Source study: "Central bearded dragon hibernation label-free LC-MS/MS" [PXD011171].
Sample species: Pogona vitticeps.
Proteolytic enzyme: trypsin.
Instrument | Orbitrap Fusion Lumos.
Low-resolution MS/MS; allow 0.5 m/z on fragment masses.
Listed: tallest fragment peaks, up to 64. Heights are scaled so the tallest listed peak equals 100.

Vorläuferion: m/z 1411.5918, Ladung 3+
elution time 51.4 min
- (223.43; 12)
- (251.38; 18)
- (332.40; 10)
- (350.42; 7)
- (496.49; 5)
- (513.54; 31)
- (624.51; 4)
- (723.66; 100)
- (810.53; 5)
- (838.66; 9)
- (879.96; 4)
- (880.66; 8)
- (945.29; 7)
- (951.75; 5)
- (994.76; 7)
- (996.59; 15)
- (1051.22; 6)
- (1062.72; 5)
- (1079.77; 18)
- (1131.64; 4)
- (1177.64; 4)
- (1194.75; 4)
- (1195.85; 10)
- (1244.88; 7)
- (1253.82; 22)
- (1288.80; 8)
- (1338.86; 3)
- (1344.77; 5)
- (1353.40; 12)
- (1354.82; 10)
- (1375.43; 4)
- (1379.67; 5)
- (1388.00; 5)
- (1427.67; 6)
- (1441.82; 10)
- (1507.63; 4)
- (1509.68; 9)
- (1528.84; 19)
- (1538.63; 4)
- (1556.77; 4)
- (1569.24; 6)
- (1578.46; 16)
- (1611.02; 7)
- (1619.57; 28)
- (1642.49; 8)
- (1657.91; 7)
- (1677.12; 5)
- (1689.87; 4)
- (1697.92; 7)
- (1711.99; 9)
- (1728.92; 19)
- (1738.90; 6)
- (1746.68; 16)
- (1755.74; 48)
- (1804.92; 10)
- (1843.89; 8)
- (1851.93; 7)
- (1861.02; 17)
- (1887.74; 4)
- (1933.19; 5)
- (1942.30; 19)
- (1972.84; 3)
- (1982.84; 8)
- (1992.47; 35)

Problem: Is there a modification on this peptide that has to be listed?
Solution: Yes, it is modified: carbamidomethylation on C4, carbamidomethylation on C10, carbamidomethylation on C19 and carbamidomethylation on C26.

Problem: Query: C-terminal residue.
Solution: Arginine [R].

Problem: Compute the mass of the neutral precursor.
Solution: 4231.754 Da, where the mass equals 3 times (m/z − 1.00728).

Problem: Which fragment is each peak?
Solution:
ion	m/z
y5	513.54
y7 +PI	723.66
y8 +D	838.66
y9 +L	951.75
y10 +Q	1079.77
y11 +D	1194.75
y12 +C[Carbamidomethyl]	1354.82
y13 +S	1441.82
y14 +S	1528.84
y15 +E	1657.91
y16 +A	1728.92
y17 +D	1843.89
y28++	1619.57
y29++ +D	1677.12
y34++	1942.30
b2 +HL	251.38
b3 +V	350.42
b5 +C[Carbamidomethyl]N	624.51
b7 +GE	810.53
b9 +AD	996.59
b12 +C[Carbamidomethyl]RD	1427.67
b13 +E	1556.77
b15++ +SD	879.96
b16 +E	1887.74
b18++ +VN	1051.22
b20++ +C[Carbamidomethyl]E	1195.85
b22++ +DA	1288.80
b23++ +E	1353.40
b30++	1755.74
b32++ +PI	1861.02
y5-NH3	496.49
y10-NH3	1062.72
y16-NH3	1711.99
b3-H2O	332.40
b30-H2O++	1746.68
b32-H2O++	1851.93
a2	223.43

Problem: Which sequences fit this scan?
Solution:
1. HLVC[Carbamidomethyl]NGEADC[Carbamidomethyl]RDESDEVNC[Carbamidomethyl]EDAESSC[Carbamidomethyl]DQLDPIPGIAR [firm]

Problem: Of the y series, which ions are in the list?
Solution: y5, y7, y8, y9, y10, y11, y12, y13, y14, y15, y16, y17, y28, y29 and y34.

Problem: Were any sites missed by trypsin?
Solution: 1 altogether: after R11.